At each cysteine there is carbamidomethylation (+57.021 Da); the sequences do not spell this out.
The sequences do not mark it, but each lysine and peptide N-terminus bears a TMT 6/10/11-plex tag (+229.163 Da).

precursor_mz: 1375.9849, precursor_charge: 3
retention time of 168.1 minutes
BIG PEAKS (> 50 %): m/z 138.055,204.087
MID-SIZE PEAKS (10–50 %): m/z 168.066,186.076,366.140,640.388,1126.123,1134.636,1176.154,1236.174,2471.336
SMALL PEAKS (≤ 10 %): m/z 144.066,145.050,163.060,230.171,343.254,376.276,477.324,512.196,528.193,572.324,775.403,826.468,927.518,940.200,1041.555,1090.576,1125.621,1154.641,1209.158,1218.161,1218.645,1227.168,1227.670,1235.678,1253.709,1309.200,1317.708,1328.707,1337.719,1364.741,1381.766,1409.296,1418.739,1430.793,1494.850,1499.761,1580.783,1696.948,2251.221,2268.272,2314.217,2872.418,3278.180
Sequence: LNDTTLQVLNTWYTK plus an N-glycan near 1858 Da; its composition is open (90%)
Measured neutral mass: 4124.933 Da
Labelled peaks: 376.28 -> y1, 477.32 -> y2, 640.39 -> y3, 826.47 -> y4, 927.52 -> y5, 1041.56 -> y6, 1154.64 -> y7, 1253.71 -> y8, 1381.77 -> y9, 1494.85 -> y10, 1696.95 -> y12, 343.25 -> b1, 572.32 -> b3, 1364.74 -> y9-NH3, 138.06 -> HexNAc fragment, 144.07 -> HexNAc fragment, 168.07 -> HexNAc-2H2O, 186.08 -> HexNAc-H2O, 204.09 -> HexNAc, 366.14 -> HexHexNAc, 512.20 -> HexHexNAcFuc, 528.19 -> Hex2HexNAc, 1134.64 -> Y0++, 1236.17 -> Y1++, 1309.20 -> Y1+Fuc++, 1337.72 -> Y2++, 1418.74 -> Y3++, 1499.76 -> Y4++, 1580.78 -> Y5++, 2268.27 -> Y0, 2471.34 -> Y1, 230.17 -> intact tag

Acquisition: Sample origin: Homo sapiens. Enzymatic digestion was performed using trypsin. Peptides were fragmented with HCD and the spectra were recorded on Q Exactive.